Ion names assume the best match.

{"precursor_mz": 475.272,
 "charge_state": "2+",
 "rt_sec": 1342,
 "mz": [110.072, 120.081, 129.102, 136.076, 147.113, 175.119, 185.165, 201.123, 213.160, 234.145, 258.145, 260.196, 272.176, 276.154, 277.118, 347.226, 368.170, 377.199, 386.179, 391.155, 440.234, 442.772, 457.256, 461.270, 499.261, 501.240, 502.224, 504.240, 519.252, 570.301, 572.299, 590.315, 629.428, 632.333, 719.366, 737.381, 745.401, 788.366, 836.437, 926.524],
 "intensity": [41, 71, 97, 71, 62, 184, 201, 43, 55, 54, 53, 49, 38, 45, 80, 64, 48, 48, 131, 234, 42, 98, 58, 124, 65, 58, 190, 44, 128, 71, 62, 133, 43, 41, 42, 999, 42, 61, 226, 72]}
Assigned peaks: {"y1 +K": 147.11, "y2 +S": 234.15, "y3 +L": 347.23, "y4 +N": 461.27, "y5 +E": 590.32, "y6 +F": 737.38, "b2 +IV": 213.16, "y1-H2O": 129.10, "y5-H2O": 572.30, "y6-H2O": 719.37, "a2": 185.17, "int(LS)": 201.12, "int(FE)": 277.12, "immonium F": 120.08}
Best hit: IVFENLSK [99%]
Modifications: none
Explained intensity: 49%
Neutral mass: 948.529 Da
Order not shown by the fragments: I1-V2

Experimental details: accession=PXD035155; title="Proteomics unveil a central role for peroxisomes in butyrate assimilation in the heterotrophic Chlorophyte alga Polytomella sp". The sample was obtained from Polytomella sp. SAG 198.80. Recorded for this sample: strain: SAG 198.80; material: cells; medium: HBP medium with butyrate (1 gC/L); time: exponential growth phase. Digestion enzyme: trypsin. Analysis was carried out on Q Exactive HF.